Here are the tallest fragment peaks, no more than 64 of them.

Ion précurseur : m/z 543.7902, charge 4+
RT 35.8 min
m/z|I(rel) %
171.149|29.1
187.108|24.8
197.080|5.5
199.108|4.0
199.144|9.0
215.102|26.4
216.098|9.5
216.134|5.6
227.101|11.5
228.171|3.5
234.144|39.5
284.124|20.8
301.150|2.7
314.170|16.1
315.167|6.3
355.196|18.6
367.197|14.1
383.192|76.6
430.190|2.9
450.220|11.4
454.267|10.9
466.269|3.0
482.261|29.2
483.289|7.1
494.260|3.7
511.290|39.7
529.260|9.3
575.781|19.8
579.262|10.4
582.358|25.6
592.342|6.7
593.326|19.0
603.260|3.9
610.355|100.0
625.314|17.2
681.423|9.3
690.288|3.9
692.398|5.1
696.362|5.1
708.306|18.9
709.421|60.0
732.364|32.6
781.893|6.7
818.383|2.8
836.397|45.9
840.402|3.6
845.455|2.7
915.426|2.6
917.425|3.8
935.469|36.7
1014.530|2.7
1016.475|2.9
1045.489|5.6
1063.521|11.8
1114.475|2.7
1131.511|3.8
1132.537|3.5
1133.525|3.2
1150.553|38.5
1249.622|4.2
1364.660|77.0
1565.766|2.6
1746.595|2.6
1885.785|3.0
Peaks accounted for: 171.149 -> VV-CO internal | 187.108 -> VS internal | 199.108 -> PE-CO internal | 199.144 -> VV internal | 215.102 -> VD internal | 216.098 -> SQ internal | 216.134 -> y(2)-H2O | 227.101 -> PE internal | 228.171 -> b(2) | 234.144 -> y(2) | 284.124 -> PEG internal | 314.170 -> VVD internal | 315.167 -> VSQ internal | 383.192 -> VPEG internal | 430.190 -> DVSQ internal | 450.220 -> y(4) | 454.267 -> b(4) | 482.261 -> PEGVV internal | 483.289 -> a(5) | 494.260 -> b(5)-NH3 | 511.290 -> b(5) | 575.781 -> y(10)(2+) | 579.262 -> y(5) | 582.358 -> a(6) | 592.342 -> b(6)-H2O | 593.326 -> b(6)-NH3 | 610.355 -> b(6) | 625.314 -> y(11)(2+) | 681.423 -> a(7) | 690.288 -> y(6)-H2O | 692.398 -> b(7)-NH3 | 708.306 -> y(6) | 709.421 -> b(7) | 732.364 -> y(13)(2+) | 781.893 -> y(14)(2+) | 818.383 -> y(7)-H2O | 836.397 -> y(7) | 935.469 -> y(8) | 1063.521 -> y(9) | 1132.537 -> y(10)-H2O | 1133.525 -> y(10)-NH3 | 1150.553 -> y(10) | 1249.622 -> y(11) | 1364.660 -> y(12)
Match: KVPEGVVVDVSQVKEESESK 0.99
Formula: C93H158N24O35; Matched intensity: 90%; Bonds covered: 15 of 19; Protein: protein disulfide-isomerase (SMACR_01494, A0A8S8ZG83); Species: Sordaria macrospora; Residues whose order the peaks leave open: K1-V2, P3-E4, S17-E18, S19-K20

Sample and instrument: This sample is of Sordaria macrospora origin. Experimental condition: strain: R19027 (wild type); genotype: wild type; genome: PRJNA391581; material: mycelium; time: 7 days; medium: BMM liquid medium; method: trypsin digestion, pH 8. Protein cleavage by trypsin.